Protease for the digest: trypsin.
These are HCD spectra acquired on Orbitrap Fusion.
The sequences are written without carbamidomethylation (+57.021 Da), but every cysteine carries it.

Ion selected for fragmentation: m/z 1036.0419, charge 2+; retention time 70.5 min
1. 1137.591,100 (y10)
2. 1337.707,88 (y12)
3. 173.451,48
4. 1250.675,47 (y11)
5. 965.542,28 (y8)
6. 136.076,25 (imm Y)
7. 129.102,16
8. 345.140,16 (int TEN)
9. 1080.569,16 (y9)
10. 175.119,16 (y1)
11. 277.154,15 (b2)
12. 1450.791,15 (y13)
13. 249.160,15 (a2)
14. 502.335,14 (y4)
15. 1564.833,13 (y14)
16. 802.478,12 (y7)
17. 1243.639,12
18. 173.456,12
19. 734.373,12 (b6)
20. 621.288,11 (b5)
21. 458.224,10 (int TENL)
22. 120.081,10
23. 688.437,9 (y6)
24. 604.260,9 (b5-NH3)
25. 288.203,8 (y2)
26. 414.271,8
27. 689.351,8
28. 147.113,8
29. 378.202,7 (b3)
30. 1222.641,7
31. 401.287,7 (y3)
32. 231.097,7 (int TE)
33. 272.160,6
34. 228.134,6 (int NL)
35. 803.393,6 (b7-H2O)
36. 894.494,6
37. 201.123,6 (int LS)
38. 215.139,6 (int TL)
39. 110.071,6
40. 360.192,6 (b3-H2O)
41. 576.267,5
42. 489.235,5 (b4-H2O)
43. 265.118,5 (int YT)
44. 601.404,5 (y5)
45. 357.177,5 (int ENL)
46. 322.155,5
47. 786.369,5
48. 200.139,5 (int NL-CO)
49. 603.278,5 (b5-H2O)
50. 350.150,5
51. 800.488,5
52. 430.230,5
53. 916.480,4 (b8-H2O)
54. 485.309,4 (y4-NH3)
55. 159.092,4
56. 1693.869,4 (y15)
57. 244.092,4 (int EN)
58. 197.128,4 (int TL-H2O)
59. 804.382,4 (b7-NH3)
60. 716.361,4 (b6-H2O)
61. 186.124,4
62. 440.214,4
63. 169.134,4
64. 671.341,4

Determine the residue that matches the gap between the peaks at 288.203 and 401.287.
The two peaks differ by 113.084; this matches leucine or isoleucine (L/I), residue mass 113.084.

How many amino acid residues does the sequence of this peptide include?
18 residues.

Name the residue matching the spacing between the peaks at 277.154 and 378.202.
The gap is 101.048, which matches threonine (T), residue mass 101.048.

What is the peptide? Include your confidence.
LYTENLSLGDYNSVTLIR
Estimated probability: 99%
Competing matches: n/a

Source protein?
GGDEF/EAL domain-containing signaling protein (SMUL_1250, A0AA86AKY7, Sulfurospirillum multivorans), residues 181 to 198.

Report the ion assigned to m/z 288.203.
You are looking at y2 at m/z 288.203, which corresponds to the last 2 residues (IR), charge 1+.

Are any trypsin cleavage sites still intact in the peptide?
None were missed.

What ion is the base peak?
For m/z 1137.591, the assignment is y10: the last 10 residues (GDYNSVTLIR), charge 1+.